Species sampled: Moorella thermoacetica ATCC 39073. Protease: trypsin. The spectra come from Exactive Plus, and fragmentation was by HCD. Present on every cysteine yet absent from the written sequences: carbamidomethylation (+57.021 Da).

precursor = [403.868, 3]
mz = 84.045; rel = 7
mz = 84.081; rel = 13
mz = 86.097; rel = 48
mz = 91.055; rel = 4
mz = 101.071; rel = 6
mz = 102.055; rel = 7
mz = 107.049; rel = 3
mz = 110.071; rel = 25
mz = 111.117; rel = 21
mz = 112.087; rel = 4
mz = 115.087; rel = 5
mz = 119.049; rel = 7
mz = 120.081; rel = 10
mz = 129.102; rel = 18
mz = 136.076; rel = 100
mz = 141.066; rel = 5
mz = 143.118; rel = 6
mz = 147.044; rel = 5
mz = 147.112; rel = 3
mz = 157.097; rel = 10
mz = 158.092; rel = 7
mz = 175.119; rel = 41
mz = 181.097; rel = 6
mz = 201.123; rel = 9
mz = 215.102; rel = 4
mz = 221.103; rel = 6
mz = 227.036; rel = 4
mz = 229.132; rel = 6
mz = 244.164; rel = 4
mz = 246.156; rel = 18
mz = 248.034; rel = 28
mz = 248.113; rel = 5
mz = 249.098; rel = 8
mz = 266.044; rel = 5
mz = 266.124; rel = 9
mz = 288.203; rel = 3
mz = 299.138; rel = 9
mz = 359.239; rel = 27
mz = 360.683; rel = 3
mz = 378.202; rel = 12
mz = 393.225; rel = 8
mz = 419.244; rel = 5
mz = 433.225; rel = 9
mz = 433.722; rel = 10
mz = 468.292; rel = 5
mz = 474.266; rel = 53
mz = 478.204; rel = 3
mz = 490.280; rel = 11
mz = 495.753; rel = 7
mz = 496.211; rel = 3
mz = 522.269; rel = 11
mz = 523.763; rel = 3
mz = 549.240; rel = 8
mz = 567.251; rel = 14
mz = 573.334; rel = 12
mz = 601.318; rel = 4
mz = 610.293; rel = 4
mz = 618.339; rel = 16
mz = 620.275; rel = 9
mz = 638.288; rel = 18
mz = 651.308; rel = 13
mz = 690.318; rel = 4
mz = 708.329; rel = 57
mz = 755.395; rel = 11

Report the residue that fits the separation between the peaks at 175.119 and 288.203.
The match is leucine or isoleucine (L/I): gap 113.084, residue mass 113.084.

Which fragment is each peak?
175.119 [y1 +R] | 288.203 [y2 +L] | 419.244 [y3 +M] | 490.280 [y4 +A] | 618.339 [y5 +Q] | 755.395 [y6 +H] | 378.202 [y6++] | 523.763 [y8++ +YQ] | 158.092 [y1-NH3] | 601.318 [y5-NH3] | 433.722 [y7-NH3++] | 299.138 [a2] | 84.045 [immonium Q-NH3] | 86.097 [immonium L/I] | 101.071 [immonium Q] | 110.071 [immonium H] | 112.087 [immonium R-NH3] | 136.076 [immonium Y]

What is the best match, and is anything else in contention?
1. YYQHQAMLR, 99%
Another precursor seems to contribute: AGHTEAAVDLAR [z=3] - 246.156 [y2] | 266.124 [b3] | 359.239 [y3] | 474.266 [y4] | 496.211 [b5] | 567.251 [b6] | 573.334 [y5] | 638.288 [b7]